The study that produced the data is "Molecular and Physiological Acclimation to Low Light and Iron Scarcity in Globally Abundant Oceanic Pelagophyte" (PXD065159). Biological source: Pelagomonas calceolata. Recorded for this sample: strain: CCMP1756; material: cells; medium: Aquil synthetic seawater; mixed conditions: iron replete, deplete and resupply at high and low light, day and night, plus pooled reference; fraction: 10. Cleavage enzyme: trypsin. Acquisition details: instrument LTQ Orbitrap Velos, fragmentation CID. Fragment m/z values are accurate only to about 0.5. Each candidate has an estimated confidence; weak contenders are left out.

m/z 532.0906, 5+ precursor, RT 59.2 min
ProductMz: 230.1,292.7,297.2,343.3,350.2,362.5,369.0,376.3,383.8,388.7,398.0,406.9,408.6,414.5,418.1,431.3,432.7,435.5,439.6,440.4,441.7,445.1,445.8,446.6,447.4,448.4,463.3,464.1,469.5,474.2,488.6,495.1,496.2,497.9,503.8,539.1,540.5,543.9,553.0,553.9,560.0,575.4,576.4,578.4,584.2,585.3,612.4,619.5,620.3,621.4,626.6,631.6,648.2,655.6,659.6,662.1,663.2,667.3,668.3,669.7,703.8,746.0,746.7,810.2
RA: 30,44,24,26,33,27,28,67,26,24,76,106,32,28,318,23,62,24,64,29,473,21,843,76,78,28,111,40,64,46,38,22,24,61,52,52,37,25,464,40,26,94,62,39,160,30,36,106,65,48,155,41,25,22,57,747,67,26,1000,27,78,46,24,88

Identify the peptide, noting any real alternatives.
[TMT6plex]-LADEHGDHFAPAQLLLDHAK[TMT6plex] (confidence 0.99)

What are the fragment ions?
376.3 → y1 +K[TMT6plex]
447.4 → y2 +A
406.9 → y5²⁺ +LDH
619.5 → y9²⁺
668.3 → y10²⁺ +P
445.8 → y10³⁺
343.3 → b1 +[TMT6plex]-L
553.0 → b8²⁺
626.6 → b9²⁺ +F
662.1 → b10²⁺ +A
441.7 → b10³⁺
810.2 → b13²⁺ +PAQ
463.3 → y6²⁺ or y11-H2O³⁺
584.2 → y3 or y8²⁺
448.4 → y2 M+1

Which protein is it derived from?
enoyl-CoA hydratase (PECAL_3P01860, A0A8J2SHD3), residues 717 to 736.

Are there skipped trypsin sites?
No missed sites.